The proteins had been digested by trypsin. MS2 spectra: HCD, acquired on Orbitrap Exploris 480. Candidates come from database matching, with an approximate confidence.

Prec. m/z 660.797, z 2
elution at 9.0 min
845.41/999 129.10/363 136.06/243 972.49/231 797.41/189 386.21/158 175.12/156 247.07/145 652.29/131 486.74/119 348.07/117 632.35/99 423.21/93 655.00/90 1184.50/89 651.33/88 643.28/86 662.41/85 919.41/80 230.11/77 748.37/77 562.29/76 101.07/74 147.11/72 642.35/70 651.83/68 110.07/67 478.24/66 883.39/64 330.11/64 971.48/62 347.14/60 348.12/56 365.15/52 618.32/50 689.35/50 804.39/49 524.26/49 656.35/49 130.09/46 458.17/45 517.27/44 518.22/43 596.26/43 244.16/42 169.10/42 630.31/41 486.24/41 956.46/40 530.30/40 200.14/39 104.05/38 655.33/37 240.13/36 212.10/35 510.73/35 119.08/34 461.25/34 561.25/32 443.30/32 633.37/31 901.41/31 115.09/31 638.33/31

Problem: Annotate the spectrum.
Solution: 845.41 [y(8)], 175.12 [y(1)], 247.07 [b(2)], 423.21 [y(8)++], 748.37 [y(7)], 562.29 [y(5)], 101.07 [immonium Q], 478.24 [y(9)-H2O++], 330.11 [b(3)-H2O], 348.12 [b(3)], 458.17 [b(4)-H2O], 104.05 [immonium M], 461.25 [y(4)]

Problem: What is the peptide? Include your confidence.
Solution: MDTQPGETAQSR
Confidence in the match: near certain, 99%
Other contenders: none close

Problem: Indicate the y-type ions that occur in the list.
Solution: y1, y4, y5, y7 and y8.

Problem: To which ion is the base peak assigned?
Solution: m/z 845.41 is identified as y(8), representing the last 8 residues (PGETAQSR), charge 1+.